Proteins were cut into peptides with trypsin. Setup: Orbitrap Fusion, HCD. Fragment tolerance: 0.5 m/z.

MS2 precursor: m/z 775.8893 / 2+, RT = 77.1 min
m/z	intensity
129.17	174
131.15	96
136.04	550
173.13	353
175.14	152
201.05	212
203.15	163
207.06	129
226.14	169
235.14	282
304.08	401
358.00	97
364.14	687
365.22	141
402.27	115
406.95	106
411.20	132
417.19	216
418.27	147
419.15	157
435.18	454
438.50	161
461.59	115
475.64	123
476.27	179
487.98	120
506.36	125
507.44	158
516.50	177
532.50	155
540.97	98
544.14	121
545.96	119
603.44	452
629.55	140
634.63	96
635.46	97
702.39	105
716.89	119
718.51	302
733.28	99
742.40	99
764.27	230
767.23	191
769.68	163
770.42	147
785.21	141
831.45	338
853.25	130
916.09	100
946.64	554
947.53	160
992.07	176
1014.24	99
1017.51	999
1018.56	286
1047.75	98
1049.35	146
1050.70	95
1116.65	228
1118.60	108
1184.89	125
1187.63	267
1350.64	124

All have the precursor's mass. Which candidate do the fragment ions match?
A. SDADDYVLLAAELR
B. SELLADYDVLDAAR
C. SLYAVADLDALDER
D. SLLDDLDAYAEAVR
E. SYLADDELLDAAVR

The answer is C, SLYAVADLDALDER.

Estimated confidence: 99%
Interpreted peaks: 1017.51 (y9), 364.14 (b3), 946.64 (y8), 136.04 (Imm-Y), 435.18 (b4), 603.44 (y5), 304.08 (y2), 173.13 (a2), 831.45 (y7), 718.51 (y6), 1018.56 (y9 isotope), 1187.63 (y11), 1116.65 (y10), 417.19 (b4-H2O), 201.05 (b2), 767.23 (precursor-H2O^2), 947.53 (y8 isotope), 419.15 (y3), 532.50 (y4), 175.14 (y1), 365.22 (b3 isotope), 506.36 (a5), 1350.64 (y12), 402.27 (y3-NH3), 702.39 (b7-H2O)